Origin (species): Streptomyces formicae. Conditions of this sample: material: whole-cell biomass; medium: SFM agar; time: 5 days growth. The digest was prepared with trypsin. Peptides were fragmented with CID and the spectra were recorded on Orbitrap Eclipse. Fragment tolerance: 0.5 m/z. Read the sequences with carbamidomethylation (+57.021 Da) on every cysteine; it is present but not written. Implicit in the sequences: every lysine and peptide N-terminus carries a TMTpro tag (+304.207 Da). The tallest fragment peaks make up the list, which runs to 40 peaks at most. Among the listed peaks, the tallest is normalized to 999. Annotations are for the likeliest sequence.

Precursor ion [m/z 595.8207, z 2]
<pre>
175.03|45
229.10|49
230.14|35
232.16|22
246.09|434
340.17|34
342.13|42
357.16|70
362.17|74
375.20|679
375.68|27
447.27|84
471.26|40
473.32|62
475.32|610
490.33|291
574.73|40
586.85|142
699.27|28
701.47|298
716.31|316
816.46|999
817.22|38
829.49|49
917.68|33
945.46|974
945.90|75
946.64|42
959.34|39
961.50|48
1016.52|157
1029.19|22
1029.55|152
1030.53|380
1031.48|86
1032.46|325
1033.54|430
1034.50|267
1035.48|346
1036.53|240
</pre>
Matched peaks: 175.03 y1 | 246.09 y2 | 375.20 y3 | 490.33 y4 | 716.31 y6 | 829.49 y7 | 362.17 b1 | 475.32 b2 | 701.47 b4 | 816.46 b5 | 945.46 b6 | 1016.52 b7 | 229.10 y2-NH3 | 357.16 y3-H2O | 699.27 y6-NH3 | 447.27 a2 | 586.85 precursor-H2O++
Matches:
1) GIPEDEAR (firm, 99%)
Calculated mass: 1189.6264 Da
Share of listed intensity explained: 65%
Bond coverage: 6 of 7
Source protein: Iron-sulfur cluster assembly protein SufD (KY5_1845c, A0A291Q5V2)
Protein positions: 349-356
Measured neutral mass: 1189.627 Da